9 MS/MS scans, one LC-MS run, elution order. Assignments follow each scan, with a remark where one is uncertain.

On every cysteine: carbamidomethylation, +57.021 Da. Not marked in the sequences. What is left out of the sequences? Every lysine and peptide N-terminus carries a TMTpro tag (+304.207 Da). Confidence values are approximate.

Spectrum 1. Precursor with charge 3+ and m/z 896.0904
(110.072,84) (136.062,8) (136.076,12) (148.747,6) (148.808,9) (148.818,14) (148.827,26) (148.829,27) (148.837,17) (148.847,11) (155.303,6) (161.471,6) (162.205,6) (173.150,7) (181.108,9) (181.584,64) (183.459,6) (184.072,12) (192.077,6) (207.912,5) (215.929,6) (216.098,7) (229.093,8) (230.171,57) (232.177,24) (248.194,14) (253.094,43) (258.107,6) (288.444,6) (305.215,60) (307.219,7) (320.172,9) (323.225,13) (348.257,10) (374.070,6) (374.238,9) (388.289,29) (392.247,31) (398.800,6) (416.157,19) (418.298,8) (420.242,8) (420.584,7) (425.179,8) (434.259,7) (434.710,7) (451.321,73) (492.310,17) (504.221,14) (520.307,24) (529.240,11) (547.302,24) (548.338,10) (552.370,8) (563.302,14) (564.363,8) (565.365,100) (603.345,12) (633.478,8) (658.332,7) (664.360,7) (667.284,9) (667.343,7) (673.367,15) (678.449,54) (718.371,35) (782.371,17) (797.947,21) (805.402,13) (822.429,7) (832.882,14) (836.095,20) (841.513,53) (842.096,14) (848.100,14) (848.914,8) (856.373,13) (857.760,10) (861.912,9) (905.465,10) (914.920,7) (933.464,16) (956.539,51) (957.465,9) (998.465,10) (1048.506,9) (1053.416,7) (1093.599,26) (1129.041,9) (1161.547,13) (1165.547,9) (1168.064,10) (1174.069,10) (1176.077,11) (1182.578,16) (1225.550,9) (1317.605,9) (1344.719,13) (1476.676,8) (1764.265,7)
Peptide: SQM(+15.99)DSQNNSS(+79.97)IHDYINK via the M+1 peak [0.40]; or SQM(+15.99)DSQNNS(+79.97)SIHDYINK via the M+1 peak [0.30]; or SQM(+15.99)DS(+79.97)QNNSSIHDYINK via the M+1 peak [0.25]
These differ only in where the modification sits.
Ion assignments, assuming the first: y2 = 565.365; immonium H = 110.072; y1 = 451.321; cleaved tag = 305.215; y3 = 678.449; y4 = 841.513; y5 = 956.539; b4-CH4SO = 718.371; b1 = 392.247; y6 = 1093.599; y6^2+ = 547.302; b2 = 520.307; internal-HDY = 416.157; b4 = 782.371; a2 = 492.310; b6-CH4SO = 933.464; b5-CH4SO = 805.402; b8-CH4SO = 1161.547; b3-CH4SO = 603.345; immonium Y = 136.076; internal-IHDY = 529.240; y2-NH3 = 548.338; b8 = 1225.550; b3 = 667.343

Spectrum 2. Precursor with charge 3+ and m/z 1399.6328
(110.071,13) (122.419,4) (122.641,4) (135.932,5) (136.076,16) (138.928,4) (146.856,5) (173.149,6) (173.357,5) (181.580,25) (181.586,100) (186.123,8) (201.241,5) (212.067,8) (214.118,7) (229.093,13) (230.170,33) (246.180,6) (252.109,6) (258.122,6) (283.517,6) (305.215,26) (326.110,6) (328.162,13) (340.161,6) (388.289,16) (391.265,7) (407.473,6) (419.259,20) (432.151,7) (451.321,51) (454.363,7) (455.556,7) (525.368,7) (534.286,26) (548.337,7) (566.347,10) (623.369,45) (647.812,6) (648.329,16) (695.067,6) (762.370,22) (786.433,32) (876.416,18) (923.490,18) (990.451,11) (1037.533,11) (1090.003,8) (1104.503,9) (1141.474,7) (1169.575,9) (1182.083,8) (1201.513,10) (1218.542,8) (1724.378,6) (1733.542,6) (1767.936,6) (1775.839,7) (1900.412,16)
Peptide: NDNNNNNNSTDGVYGNNVDNVNNVM(+15.99)MNHYGDK via the M+2 peak [0.45]; or NDNNNNNNSTDGVYGNNVDNVNNVMM(+15.99)NHYGDK via the M+2 peak [0.35]
These differ only in where the modification sits.
Ion assignments, assuming the first: y1 = 451.321; y3 = 623.369; y4 = 786.433; cleaved tag = 305.215; b2 = 534.286; b4 = 762.370; b1 = 419.259; b5 = 876.416; y5 = 923.490; b3 = 648.329; immonium Y = 136.076; internal-NN = 229.093; immonium H = 110.071; internal-NNV = 328.162; b6 = 990.451; y6 = 1037.533; y2 = 566.347; b8-NH3 = 1201.513; b7 = 1104.503; internal-NV-CO = 186.123; b8 = 1218.542; y2-H2O = 548.337; internal-NV = 214.118; a1 = 391.265; internal-NH = 252.109

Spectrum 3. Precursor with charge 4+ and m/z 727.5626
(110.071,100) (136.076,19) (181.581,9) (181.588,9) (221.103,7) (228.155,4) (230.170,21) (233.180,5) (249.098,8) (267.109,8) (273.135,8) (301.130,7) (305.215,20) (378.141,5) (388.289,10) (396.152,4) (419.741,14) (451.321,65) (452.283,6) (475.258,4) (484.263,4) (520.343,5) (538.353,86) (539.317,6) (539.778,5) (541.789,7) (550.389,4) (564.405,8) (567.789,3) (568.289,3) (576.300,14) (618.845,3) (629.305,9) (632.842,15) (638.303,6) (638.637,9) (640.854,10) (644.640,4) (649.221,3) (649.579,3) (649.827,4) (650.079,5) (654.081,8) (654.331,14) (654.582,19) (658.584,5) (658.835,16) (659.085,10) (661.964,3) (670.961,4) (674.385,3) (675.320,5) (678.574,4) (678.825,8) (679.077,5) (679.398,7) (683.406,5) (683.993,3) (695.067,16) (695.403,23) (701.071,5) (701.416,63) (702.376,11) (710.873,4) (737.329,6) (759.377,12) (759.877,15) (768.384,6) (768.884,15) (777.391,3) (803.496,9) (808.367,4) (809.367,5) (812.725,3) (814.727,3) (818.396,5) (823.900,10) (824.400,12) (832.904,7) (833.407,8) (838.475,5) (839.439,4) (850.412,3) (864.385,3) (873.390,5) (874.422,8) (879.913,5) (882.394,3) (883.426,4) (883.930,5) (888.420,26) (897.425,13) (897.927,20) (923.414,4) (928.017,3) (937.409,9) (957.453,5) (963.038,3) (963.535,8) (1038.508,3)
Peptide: FSYHSRS(+79.97)IS(+79.97)S(+79.97)DEEHYSK [0.90]; or FSYHS(+79.97)RSIS(+79.97)S(+79.97)DEEHYSK [0.05]
These differ only in where the modification sits.
Ion assignments, assuming the first: immonium H = 110.071; y2 = 538.353; y1 = 451.321; y3 = 701.416; cleaved tag = 305.215; immonium Y = 136.076; b8-H3PO4^2+ = 632.842; y4^2+ = 419.741; b7-H3PO4^2+ = 576.300; b3 = 702.376; internal-EH-H2O = 249.098; internal-EH = 267.109; internal-YH-CO = 273.135; b6^2+ = 541.789; internal-YH = 301.130; b2 = 539.317; b1 = 452.283; y6-H2O^2+ = 539.778; internal-EEH-H2O = 378.141; y2-H2O = 520.343; y4 = 838.475; y3-H2O = 683.406; b4 = 839.439; internal-EEH = 396.152; y5^2+ = 484.263; y5-H2O^2+ = 475.258; a3 = 674.385

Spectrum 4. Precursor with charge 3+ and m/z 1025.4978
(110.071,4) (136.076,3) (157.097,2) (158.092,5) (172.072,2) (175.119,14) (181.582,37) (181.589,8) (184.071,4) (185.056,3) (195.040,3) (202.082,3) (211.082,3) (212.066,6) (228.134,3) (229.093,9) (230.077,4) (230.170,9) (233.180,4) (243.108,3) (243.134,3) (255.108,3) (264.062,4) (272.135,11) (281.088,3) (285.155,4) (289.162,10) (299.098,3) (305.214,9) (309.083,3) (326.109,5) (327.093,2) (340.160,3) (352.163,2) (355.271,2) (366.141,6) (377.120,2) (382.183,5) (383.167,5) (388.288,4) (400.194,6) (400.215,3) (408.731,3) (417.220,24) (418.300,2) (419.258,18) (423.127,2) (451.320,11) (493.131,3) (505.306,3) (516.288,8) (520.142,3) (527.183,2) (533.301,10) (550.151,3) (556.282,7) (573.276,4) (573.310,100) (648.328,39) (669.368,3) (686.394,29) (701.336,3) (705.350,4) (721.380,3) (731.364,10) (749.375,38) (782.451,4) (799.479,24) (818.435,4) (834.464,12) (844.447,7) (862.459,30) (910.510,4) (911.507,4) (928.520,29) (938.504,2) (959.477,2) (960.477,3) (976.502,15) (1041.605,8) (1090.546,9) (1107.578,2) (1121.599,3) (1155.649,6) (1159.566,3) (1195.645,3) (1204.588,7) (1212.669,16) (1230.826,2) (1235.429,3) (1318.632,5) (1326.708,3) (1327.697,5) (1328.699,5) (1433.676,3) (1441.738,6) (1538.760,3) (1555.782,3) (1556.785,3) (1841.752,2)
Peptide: NNDTINNNNNSNNN(+0.98)GNIELIGVQNR [0.85]
Ion assignments: y5 = 573.310; b3 = 648.328; b4 = 749.375; b5 = 862.459; y6 = 686.394; y8 = 928.520; y3 = 417.220; y7 = 799.479; b1 = 419.258; y11 = 1212.669; b6 = 976.502; y1 = 175.119; a5 = 834.464; y2-NH3 = 272.135; b2 = 533.301; y2 = 289.162; b4-H2O = 731.364; internal-NN = 229.093; cleaved tag = 305.214; b7 = 1090.546; y4 = 516.288; y9 = 1041.605; b5-H2O = 844.447; y5-NH3 = 556.282; b8 = 1204.588; y3-NH3 = 400.194; y10 = 1155.649; y13 = 1441.738; y12 13C = 1328.699; y12 = 1327.697; y1-NH3 = 158.092; b9 = 1318.632; internal-NS-H2O = 184.071; y7-NH3 = 782.451; internal-GNI = 285.155; internal-ND = 230.077; y8-H2O 13C = 911.507; y8-H2O = 910.510; internal-IN = 228.134; y13^2+ = 721.380; internal-QN = 243.108; internal-IE = 243.134; y14-NH3 = 1538.760; y14 13C = 1556.785; internal-NS = 202.082; a2 = 505.306; b6-NH3 13C = 960.477; y14 = 1555.782; y11-NH3 = 1195.645; y6-NH3 = 669.368; b6-NH3 = 959.477; internal-GV = 157.097; internal-GN = 172.072

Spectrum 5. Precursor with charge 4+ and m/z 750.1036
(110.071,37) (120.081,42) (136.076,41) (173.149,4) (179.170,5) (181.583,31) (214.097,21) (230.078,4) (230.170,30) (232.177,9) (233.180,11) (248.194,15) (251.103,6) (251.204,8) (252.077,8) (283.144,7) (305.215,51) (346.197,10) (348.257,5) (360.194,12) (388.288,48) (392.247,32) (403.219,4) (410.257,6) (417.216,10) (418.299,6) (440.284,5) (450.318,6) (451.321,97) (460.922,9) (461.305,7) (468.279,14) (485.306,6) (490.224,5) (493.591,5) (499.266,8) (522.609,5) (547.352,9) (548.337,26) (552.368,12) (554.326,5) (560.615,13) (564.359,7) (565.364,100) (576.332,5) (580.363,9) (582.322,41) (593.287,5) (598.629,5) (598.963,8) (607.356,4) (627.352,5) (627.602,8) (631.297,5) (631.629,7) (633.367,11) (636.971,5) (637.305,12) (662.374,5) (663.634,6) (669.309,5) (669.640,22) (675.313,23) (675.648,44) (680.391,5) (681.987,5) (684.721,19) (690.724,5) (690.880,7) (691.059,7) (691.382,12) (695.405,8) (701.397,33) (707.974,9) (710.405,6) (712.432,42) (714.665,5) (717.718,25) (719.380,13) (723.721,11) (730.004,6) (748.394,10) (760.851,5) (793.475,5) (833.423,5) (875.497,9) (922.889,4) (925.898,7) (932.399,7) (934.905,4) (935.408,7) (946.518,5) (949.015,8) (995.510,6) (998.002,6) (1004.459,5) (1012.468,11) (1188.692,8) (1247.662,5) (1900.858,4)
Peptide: YNHNKDDS(+79.97)DNDDYFNK via the M+1 peak [0.98]
Ion assignments: y2 = 565.364; y1 = 451.321; cleaved tag = 305.215; y3 = 712.432; immonium F = 120.081; immonium Y = 136.076; b2 = 582.322; immonium H = 110.071; y2-NH3 = 548.337; b1 = 468.279; b3 = 719.380; a3 = 691.382; b3^2+ = 360.194; b12-H3PO4^2+ = 1012.468; b5^2+ = 633.367; b4^2+ = 417.216; b7^2+ = 748.394; b6^3+ = 460.922; b12^3+ = 707.974; y4 = 875.497; y2-H2O = 547.352; y3-NH3 = 695.405; b7^3+ = 499.266; b6^2+ = 690.880; b4 = 833.423; a1 = 440.284; a2 = 554.326; internal-DN = 230.078

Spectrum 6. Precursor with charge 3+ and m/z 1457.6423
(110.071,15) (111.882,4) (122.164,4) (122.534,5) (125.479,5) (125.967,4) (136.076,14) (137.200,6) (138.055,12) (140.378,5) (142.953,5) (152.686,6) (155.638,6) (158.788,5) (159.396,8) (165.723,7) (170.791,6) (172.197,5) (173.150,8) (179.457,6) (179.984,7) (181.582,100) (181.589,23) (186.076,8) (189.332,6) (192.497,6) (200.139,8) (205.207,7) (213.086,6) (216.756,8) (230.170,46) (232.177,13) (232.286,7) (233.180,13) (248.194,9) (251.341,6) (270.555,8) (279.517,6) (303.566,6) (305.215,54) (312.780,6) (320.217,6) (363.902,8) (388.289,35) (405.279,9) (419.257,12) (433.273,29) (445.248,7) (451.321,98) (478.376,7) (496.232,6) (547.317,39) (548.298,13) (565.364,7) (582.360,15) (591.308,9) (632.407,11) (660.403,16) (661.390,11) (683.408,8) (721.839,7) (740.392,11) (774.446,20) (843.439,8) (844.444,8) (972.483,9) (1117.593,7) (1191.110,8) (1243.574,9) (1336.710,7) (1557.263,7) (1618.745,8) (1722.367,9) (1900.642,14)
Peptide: QNINLNDDNTKDDASNY(+79.97)NY(+79.97)EESAECTMK via the M+2 peak [0.20]; or QNINLN(+0.98)DDNTKDDASNY(+79.97)NY(+79.97)EESAECTMK via the M+1 peak [0.15]; or QNINLNDDNTKDDASNYNY(+79.97)EES(+79.97)AECTMK via the M+2 peak [0.15]; or QNINLNDDNTKDDASNY(+79.97)NYEES(+79.97)AECTMK via the M+2 peak [0.10]
Ion assignments, assuming the first: y1 = 451.321; cleaved tag = 305.215; b2 = 547.317; b1 = 433.273; b4 = 774.446; b3 = 660.403; y2 = 582.360; immonium Y = 136.076; a3 = 632.407; a1 = 405.279; y5 = 972.483; y4 13C = 844.444; y3 = 683.408; y4 = 843.439; b16^2+ = 1191.110

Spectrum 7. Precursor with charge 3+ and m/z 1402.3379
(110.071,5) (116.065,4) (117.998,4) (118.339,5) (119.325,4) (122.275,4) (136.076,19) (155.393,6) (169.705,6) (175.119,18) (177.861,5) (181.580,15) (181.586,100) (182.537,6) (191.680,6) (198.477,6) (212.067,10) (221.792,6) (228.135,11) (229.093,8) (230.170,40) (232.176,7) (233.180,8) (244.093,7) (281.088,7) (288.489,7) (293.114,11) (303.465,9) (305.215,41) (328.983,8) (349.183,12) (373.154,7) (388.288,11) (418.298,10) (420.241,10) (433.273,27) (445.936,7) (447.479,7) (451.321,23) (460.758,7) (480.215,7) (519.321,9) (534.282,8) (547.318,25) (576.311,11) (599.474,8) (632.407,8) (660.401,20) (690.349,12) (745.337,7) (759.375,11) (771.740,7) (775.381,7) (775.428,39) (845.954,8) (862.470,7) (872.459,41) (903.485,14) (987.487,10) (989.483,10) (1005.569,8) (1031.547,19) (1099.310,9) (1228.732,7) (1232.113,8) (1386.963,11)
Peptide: QNIDQQYEINNSYDVISNDKEDIS(+79.97)NNLSSR via the M+1 peak [0.90]
Ion assignments: y8-H3PO4 = 872.459; cleaved tag = 305.215; b4 = 775.428; b1 = 433.273; b2 = 547.318; b3 = 660.401; immonium Y = 136.076; b6 = 1031.547; y1 = 175.119; b5 = 903.485; y3 = 349.183; y6 = 690.349; y5 = 576.311; y7-H3PO4 = 759.375; y9-H3PO4 = 987.487; a2 = 519.321; a3 = 632.407

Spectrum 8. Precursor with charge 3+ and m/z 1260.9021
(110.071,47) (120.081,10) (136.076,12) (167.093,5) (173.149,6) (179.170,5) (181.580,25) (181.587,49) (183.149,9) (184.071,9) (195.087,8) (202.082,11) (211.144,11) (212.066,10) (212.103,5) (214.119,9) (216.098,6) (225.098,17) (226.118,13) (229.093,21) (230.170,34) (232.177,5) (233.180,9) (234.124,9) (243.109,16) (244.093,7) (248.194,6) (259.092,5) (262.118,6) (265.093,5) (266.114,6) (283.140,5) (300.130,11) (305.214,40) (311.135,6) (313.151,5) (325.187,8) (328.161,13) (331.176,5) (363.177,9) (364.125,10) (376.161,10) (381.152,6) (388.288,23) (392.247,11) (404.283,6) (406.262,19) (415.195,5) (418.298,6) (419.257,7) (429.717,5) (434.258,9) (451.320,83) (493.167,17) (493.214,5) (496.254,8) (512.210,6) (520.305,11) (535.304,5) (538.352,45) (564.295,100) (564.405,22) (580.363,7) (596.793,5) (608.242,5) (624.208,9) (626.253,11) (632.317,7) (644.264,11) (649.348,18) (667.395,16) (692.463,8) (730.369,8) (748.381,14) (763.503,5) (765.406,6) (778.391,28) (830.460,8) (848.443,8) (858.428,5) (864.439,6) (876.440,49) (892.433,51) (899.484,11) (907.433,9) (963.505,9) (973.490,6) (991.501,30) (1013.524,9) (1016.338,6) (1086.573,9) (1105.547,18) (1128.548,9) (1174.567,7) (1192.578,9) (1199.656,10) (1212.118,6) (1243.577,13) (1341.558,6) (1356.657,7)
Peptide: TNEENVNSMNSVNNVNNFIDDNS(+79.97)YESK via the M+1 peak [0.40]; or TNEENVNSMNSVN(+0.98)NVNNFIDDNS(+79.97)YESK [0.15]; or TNEENVNSMNSVNNVN(+0.98)NFIDDNS(+79.97)YESK [0.15]; or TNEENVNSMNSVNN(+0.98)VNNFIDDNS(+79.97)YESK [0.10]
Either deamidation, or the instrument picked a heavier isotope.
Ion assignments, assuming the first: y1 = 451.320; b5 = 892.433; y2 = 538.352; cleaved tag = 305.214; b6 = 991.501; b4 = 778.391; b1 = 406.262; b7 = 1105.547; b3 = 649.348; y3 = 667.395; internal-NVN = 328.161; y8-H3PO4 = 1243.577; immonium Y = 136.076; y5-H3PO4 = 899.484; b2 = 520.305; internal-NNF = 376.161; immonium F = 120.081; a6 = 963.505; y7-H3PO4 = 1128.548; y6-H3PO4 = 1013.524; b8 = 1192.578; y4 = 830.460; b8-H2O = 1174.567; y9-H3PO4 = 1356.657; b3-NH3 = 632.317; y8 = 1341.558; a5 = 864.439; b6-H2O = 973.490; internal-NVNS = 415.195

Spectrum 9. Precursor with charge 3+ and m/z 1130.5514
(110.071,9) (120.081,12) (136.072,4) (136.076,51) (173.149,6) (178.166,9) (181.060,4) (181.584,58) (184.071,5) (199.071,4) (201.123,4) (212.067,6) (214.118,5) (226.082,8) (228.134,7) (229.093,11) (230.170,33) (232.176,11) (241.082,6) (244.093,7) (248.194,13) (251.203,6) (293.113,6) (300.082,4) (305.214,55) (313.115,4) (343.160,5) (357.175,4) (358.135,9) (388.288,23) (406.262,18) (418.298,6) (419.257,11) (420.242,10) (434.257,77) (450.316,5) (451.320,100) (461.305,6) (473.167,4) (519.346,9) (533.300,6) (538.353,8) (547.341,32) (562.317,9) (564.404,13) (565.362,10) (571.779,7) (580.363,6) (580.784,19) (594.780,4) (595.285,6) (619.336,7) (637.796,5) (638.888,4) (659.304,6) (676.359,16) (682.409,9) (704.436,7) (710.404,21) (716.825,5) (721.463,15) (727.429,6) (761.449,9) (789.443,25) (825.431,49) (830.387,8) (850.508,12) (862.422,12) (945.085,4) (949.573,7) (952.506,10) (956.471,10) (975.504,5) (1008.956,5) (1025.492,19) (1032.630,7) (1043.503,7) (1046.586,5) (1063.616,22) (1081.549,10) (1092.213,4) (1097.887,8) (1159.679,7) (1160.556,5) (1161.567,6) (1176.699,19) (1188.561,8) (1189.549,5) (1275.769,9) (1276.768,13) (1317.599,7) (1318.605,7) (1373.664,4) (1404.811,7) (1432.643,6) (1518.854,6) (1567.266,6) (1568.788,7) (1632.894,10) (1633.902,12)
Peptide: ELYDMS(+79.97)YENNLNNEVLNVENRK via the M+1 peak [0.95]
Ion assignments: y1 = 451.320; b1 = 434.257; cleaved tag = 305.214; immonium Y = 136.076; b4 = 825.431; b2 = 547.341; y6 = 1063.616; b3 = 710.404; y7 = 1176.699; b6-H3PO4 = 1025.492; a1 = 406.262; y3 = 721.463; y8 13C = 1276.768; y11 13C = 1633.902; y4 = 850.508; internal-NN = 229.093; y11 = 1632.894; b5 = 956.471; a2 = 519.346; y8 = 1275.769; a3 = 682.409; internal-ENN = 358.135; internal-EN-H2O = 226.082; b7-H3PO4 = 1188.561; y3-NH3 = 704.436; y9 = 1404.811; internal-EN = 244.093; b8-H3PO4 13C = 1318.605; internal-NL = 228.134; y7-NH3 = 1159.679; b8-H3PO4 = 1317.599; y5 = 949.573; y10 = 1518.854; internal-YE = 293.113; internal-NEV = 343.160; internal-NV = 214.118; y6-NH3 = 1046.586

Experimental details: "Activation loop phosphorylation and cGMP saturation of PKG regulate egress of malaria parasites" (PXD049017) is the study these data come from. This sample is of Plasmodium falciparum 3D7 origin. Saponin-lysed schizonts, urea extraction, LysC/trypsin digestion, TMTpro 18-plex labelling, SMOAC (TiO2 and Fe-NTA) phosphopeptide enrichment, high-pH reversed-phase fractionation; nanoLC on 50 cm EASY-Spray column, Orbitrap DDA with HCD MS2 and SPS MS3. Sample details: strain: 3D7; material: schizonts; treatment: compound 2 for 2 h then washout for 15 min; extract: phosphopeptides (SMOAC TiO2 and Fe-NTA), high pH reversed-phase fraction; tmt mix: PKG-GFP control, pkg T695A and pkg T695E lines (rapamycin treated), 3 biological x 2 technical replicates; fraction: 4. Digested with trypsin. The spectra come from Orbitrap Eclipse, and fragmentation was by HCD.